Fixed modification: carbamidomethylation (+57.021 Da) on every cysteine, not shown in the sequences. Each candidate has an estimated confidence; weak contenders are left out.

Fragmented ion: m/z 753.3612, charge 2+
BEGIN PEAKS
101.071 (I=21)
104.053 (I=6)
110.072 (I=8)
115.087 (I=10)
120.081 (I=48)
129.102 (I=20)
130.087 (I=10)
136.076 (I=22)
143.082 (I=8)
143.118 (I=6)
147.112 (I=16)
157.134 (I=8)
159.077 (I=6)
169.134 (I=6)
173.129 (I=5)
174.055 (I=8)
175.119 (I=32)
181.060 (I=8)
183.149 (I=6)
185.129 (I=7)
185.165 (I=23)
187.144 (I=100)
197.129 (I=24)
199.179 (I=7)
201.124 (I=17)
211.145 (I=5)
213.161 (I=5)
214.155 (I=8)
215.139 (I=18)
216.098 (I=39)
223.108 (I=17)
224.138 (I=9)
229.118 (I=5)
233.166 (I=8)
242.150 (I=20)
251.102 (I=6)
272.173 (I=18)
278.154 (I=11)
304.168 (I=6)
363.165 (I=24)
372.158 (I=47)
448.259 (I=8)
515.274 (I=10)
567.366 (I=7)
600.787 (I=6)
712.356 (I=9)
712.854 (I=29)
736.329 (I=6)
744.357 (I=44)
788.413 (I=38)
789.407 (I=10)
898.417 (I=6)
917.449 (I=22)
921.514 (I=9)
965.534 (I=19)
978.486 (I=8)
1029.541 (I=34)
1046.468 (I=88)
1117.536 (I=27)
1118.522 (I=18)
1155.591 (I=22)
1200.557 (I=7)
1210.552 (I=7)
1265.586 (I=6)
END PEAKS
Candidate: QLM[Oxidation]AEEGPWGLMK [0.99]
Modifications: oxidation on M3; Calculated mass: 1504.7054 Da; Bond coverage: 7 of 12; Source protein: Solute carrier family 25 member 44 (SLC25A44, Q96H78); Residues: 264-276; Species: Homo sapiens
What each peak is:
a1	101.071
imm. M	104.053
y1-H2O	129.102
y1-NH3	130.087
y1	147.112
a2	214.155
b2-H2O	224.138
b2	242.150
y2	278.154
b3-NH3	372.158
y4	448.259
parent-H2O++	744.357
y7	788.413
y8	917.449
y10	1117.536
b11-H2O	1210.552

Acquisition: In terms of species, the sample is from Homo sapiens. Enzymatic digestion was performed using trypsin. How were the ions fragmented? By HCD.